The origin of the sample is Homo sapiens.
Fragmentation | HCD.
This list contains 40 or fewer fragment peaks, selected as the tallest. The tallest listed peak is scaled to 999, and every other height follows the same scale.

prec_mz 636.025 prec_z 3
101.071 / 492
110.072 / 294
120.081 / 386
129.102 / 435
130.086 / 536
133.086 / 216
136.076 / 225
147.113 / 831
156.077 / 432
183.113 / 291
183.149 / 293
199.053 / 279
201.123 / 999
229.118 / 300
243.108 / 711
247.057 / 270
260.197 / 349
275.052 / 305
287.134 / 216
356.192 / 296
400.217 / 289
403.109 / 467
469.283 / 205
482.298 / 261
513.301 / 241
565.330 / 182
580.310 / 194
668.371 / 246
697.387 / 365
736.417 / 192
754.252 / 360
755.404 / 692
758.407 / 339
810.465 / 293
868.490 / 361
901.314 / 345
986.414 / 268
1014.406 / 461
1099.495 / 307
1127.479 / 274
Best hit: EVPLSALTNILSAQLISH
How sure: probable
Modifications: none; Formula: C85H144N22O27; Calculated mass: 1905.0571 Da; Intensity explained: 40%; Bond coverage: 7 of 17; Order not shown by the fragments: E1-V2, P3-I10, A13-L15
Peaks accounted for:
101.071 → immonium Q
110.072 → immonium H
156.077 → y1
201.123 → a2
229.118 → b2
243.108 → y2
287.134 → int. SAQ
356.192 → y3
400.217 → int. ALTN
482.298 → int. PLSAL
580.310 → y5-NH3
668.371 → y6
755.404 → y7
868.490 → y8